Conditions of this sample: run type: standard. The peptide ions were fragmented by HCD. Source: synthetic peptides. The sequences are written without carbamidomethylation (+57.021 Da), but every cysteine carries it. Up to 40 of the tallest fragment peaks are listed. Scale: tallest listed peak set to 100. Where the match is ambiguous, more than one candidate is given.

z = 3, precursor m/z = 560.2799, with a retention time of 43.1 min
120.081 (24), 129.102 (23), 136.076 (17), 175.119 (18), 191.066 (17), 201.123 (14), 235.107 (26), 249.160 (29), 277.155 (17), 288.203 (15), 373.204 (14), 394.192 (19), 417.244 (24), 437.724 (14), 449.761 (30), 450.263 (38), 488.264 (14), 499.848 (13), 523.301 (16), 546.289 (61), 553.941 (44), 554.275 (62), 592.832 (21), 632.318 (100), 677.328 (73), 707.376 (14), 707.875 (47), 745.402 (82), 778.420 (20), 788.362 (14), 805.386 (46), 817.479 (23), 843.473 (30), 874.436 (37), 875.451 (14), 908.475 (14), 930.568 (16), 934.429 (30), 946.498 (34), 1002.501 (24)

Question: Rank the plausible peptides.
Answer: RSLMSGLEQMEELR [99%]

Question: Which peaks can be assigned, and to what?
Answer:
ion	m/z
y1	175.119
int SL	201.123
y2	288.203
b7 2+	373.204
y6-H2O 2+	394.192
y3	417.244
b8 2+	437.724
b4	488.264
y4	546.289
p-H2O 3+	554.275
b6	632.318
y5	677.328
b7	745.402
y6-NH3	788.362
y6	805.386
b8	874.436
y7	934.429
b9	1002.501